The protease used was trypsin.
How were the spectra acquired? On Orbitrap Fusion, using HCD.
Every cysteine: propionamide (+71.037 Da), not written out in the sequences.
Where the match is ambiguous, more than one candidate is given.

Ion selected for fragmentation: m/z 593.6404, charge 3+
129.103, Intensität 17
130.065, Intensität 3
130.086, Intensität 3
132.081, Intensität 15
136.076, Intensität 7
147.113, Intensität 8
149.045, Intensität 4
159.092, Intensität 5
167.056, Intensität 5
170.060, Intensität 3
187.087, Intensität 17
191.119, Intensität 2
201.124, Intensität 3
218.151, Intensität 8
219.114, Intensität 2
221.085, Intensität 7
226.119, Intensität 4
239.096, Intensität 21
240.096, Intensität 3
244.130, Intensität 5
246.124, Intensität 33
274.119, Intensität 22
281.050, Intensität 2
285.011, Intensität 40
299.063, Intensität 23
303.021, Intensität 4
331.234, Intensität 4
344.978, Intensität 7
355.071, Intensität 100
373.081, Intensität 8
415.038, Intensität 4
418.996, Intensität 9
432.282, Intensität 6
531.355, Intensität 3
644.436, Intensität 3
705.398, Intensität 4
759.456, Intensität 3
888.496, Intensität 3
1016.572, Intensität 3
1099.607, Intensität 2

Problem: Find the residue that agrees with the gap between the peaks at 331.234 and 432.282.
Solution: It works out to 101.048, which fits threonine (T) (residue mass 101.048).

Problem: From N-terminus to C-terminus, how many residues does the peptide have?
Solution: Number of residues: 15.

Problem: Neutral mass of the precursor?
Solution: 1777.899 Da, the result of (m/z minus 1.00728) times 3.

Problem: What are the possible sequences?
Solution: SWVDKM[+15.9949]QEDLVTLAK - near certain

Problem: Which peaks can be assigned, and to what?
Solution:
  129.103 y1-H2O+
  130.086 y1-NH3+
  147.113 y1+
  159.092 imm(W)
  201.124 y2-NH3+
  218.151 y2+
  246.124 a2+
  274.119 b2+
  331.234 y3+
  432.282 y4+
  531.355 y5+
  644.436 y6+
  759.456 y7+
  888.496 y8+
  1016.572 y9+
  1099.607 y10-CH4SO+